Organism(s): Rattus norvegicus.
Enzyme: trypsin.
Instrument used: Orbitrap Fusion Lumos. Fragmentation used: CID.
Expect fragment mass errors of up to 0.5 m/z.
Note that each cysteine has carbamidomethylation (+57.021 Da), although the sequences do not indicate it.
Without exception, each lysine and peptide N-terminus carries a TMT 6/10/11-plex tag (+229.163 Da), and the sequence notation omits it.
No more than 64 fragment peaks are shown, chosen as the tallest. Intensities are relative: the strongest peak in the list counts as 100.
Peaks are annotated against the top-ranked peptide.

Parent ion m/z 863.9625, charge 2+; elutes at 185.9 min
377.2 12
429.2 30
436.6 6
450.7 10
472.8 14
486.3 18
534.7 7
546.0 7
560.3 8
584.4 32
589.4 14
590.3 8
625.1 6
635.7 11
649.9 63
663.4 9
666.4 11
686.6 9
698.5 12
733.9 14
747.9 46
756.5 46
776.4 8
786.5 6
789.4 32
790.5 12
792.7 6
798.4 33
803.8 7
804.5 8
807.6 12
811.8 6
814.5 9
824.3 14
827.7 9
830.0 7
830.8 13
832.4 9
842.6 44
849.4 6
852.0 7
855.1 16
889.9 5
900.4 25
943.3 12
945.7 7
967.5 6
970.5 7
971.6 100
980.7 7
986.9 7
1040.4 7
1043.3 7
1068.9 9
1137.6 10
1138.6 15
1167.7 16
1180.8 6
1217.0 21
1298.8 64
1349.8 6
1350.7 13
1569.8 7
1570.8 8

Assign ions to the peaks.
{"y4": 429.2, "y5 +M": 560.3, "y7 +PV": 756.5, "y8 +A": 827.7, "b3 +YIC": 666.4, "b5 +PH": 900.4, "b6 +A": 971.6, "b6^2+": 486.3, "b8 +PV": 1167.7, "b8^2+": 584.4, "b9 +M": 1298.8, "b9^2+": 649.9, "b10^2+ +P": 698.5, "b11^2+ +V": 747.9, "b12^2+ +T": 798.4, "parent-H2O^2+": 855.1}

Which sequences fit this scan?
1. YICPHAPVMPVTL (confident)

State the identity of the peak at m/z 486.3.
The identity of the m/z 486.3 peak is b6^2+: the first 6 residues (YICPHA), charge 2+.

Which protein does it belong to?
Acyl-protein thioesterase 1 (Lypla1, P70470), residues 51 to 63.

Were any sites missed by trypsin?
None present.